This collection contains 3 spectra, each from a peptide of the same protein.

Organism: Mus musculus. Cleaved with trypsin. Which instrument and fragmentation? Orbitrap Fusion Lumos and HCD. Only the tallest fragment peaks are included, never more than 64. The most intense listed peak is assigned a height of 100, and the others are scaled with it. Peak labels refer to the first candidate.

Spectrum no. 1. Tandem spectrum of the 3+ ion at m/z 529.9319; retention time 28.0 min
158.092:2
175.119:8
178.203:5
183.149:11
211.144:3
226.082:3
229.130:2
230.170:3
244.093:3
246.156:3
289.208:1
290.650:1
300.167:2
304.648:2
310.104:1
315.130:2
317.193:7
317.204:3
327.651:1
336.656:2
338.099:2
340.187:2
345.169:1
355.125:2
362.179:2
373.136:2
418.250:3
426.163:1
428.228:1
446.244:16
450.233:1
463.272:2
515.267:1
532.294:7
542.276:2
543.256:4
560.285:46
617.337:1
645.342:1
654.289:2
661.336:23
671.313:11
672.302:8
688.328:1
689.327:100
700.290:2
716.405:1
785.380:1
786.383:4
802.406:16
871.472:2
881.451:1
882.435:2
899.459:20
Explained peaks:
y1: 175.119
y2: 246.156
y3: 317.193
y7: 802.406
y8++: 450.233
b1: 317.204
b2: 446.244
b3: 560.285
b4: 689.327
b5: 786.383
b6: 899.459
y1-NH3: 158.092
y2-NH3: 229.130
y3-NH3: 300.167
y4-H2O: 428.228
y7-NH3: 785.380
b3-H2O: 542.276
b3-NH3: 543.256
b4-H2O: 671.313
b4-NH3: 672.302
b6-H2O: 881.451
b6-NH3: 882.435
a1: 289.208
a2: 418.250
a3: 532.294
a4: 661.336
a6: 871.472
PI-CO internal: 183.149
PI internal: 211.144
EN-H2O internal: 226.082
EN internal: 244.093
NEA internal: 315.130
EPI internal: 340.187
ENE-H2O internal: 355.125
ENE internal: 373.136
cleaved tag: 230.170
First choice: [+229.1629]-SENEPIENEAAR (high, 99%)

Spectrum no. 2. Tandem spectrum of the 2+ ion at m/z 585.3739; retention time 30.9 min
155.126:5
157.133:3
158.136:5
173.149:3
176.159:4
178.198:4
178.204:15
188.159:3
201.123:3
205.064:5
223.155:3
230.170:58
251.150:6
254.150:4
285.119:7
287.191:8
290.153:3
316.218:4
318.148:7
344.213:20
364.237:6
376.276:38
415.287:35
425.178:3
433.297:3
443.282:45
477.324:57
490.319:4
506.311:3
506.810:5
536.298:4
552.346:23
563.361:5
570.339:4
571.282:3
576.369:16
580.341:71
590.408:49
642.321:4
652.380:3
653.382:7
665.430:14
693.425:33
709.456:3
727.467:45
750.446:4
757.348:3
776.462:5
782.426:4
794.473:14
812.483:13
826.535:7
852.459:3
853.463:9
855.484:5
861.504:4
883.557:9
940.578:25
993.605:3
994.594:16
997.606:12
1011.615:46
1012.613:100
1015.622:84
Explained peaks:
y1: 376.276
y2: 477.324
y3: 590.408
y4: 727.467
y4++: 364.237
y5: 826.535
y6: 883.557
b1: 287.191
b2: 344.213
b3: 443.282
b4: 580.341
b5: 693.425
b6: 794.473
y4-H2O: 709.456
b6-H2O: 776.462
a2: 316.218
a3: 415.287
a4: 552.346
a5: 665.430
precursor-H2O++: 576.369
HL-CO internal: 223.155
HL internal: 251.150
cleaved tag: 230.170
First choice: [+229.1629]-GGVHLTK[+229.1629] (high, 99%)

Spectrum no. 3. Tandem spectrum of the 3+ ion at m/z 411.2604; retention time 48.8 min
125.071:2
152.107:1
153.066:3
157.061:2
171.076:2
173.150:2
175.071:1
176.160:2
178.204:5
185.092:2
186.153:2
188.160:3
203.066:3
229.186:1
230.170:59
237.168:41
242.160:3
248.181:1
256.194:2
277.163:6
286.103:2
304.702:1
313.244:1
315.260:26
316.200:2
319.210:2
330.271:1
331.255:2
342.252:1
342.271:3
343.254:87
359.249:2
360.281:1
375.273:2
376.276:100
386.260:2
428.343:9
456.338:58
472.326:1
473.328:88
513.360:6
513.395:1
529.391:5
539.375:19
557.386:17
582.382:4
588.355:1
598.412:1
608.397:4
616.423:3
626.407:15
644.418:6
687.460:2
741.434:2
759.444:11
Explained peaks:
y1: 376.276
y2: 473.328
y2++: 237.168
y3: 588.355
b1: 343.254
b2: 456.338
b3: 557.386
b4: 644.418
b5: 759.444
y1-NH3: 359.249
b3-H2O: 539.375
b4-H2O: 626.407
b5-H2O: 741.434
a1: 315.260
a2: 428.343
a3: 529.391
a4: 616.423
SD-CO internal: 175.071
SD internal: 203.066
cleaved tag: 230.170
First choice: [+229.1629]-LLTSDPK[+229.1629] (high, 99%)

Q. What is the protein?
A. Succinate--CoA ligase [GDP-forming] subunit beta, mitochondrial (Suclg2, Q9Z2I8).

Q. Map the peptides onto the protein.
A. GGVHLTK (103-109), SENEPIENEAAR (281-292), LLTSDPK (349-355).

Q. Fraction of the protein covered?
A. Sequence coverage: 26/433 residues, 6%.